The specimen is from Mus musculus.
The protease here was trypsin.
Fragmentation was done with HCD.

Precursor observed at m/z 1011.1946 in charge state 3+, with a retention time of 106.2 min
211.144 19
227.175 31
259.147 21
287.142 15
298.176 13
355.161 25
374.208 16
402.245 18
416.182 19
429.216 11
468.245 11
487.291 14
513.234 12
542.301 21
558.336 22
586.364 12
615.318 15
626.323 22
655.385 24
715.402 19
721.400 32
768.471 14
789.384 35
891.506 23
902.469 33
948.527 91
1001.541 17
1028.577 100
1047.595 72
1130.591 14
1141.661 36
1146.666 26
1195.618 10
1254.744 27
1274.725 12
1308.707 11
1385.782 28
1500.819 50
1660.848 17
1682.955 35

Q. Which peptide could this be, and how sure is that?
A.
1) [Delta:H(2)C(2)]-LM[Oxidation]EPIYLVEIQC[Carbamidomethyl]PEQVVGGIYGVLNR (90%)

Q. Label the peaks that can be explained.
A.
mz,ion
948.527,y9+
1047.595,y10+
1500.819,y14+
789.384,b6+
902.469,b7+
721.400,y6+
1146.666,y11+
355.161,int PEQ
891.506,y8+
558.336,y5+
626.323,b5+
259.147,a2+
715.402,int PIYLVE
416.182,b3+
211.144,int PI
402.245,y3+
1660.848,y15+
1001.541,b8+
374.208,int PIY
287.142,b2+
487.291,int PIYL
1130.591,b9+
586.364,int PIYLV
513.234,b4+
1274.725,y12+
1308.707,y23++

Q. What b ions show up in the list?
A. b2, b3, b4, b5, b6, b7, b8 and b9.

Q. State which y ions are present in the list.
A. y3, y5, y6, y8, y9, y10, y11, y12, y14, y15 and y23.

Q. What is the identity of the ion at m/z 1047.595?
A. The peak at m/z 1047.595 comes from y10+, that is, the last 10 residues (VGGIYGVLNR), charge 1+.

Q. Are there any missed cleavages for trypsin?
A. Zero.